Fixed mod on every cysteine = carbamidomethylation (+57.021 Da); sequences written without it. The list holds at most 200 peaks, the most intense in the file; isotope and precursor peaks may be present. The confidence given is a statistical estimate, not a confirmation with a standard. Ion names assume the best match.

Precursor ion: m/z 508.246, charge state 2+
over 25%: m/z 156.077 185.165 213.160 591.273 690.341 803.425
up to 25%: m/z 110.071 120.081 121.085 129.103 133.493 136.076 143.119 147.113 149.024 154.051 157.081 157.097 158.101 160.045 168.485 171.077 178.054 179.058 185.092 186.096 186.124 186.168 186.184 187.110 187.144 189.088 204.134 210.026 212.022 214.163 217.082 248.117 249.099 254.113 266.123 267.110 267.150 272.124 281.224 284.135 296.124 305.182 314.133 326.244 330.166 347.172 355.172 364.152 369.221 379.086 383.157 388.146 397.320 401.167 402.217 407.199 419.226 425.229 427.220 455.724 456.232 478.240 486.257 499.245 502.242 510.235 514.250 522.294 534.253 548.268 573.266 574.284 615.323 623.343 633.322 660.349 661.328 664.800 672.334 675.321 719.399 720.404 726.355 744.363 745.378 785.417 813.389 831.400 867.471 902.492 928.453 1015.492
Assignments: 156.077 (y1 +H); 284.135 (y2 +Q); 355.172 (y3 +A); 502.242 (y4 +F); 615.323 (y5 +L); 744.363 (y6 +E); 831.400 (y7 +S); 928.453 (y8 +P); 185.092 (b2 +SP); 272.124 (b3 +S); 401.167 (b4 +E); 514.250 (b5 +L); 266.123 (y2-H2O); 267.110 (y2-NH3); 726.355 (y6-H2O); 813.389 (y7-H2O); 407.199 (y7-H2O++); 455.724 (y8-H2O++); 254.113 (b3-H2O); 383.157 (b4-H2O); 157.097 (a2); 486.257 (a5); 499.245 (parent-H2O++); 296.124 (internal-PSE-H2O); 314.133 (internal-PSE); 330.166 (internal-SEL); 347.172 (internal-FAQ); 427.220 (internal-PSEL); 574.284 (internal-PSELF); 110.071 (immonium H); 120.081 (immonium F); 121.085 (immonium F iso1); 157.081 (y1 iso1); 158.101 (a2 iso1); 186.096 (b2 iso1)
Top candidate: SPSELFAQH [99%]
Monoisotopic mass: 1014.4771 Da; Explained intensity: 30%; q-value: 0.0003; Neutral mass: 1014.477 Da; Residues the ladder does not order: none

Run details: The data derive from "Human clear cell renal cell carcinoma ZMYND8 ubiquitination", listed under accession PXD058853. The biological source of the sample is Homo sapiens. Conditions of this sample: strain: HEK293T; material: cell lysate immunoprecipitate; genotype: overexpression of tagged ZMYND8, ubiquitin and SPOP. Proteins were digested with trypsin. Analysis was carried out on LTQ Orbitrap Elite. Processing: isotope clusters collapsed and converted to charge 1; other peaks left as measured.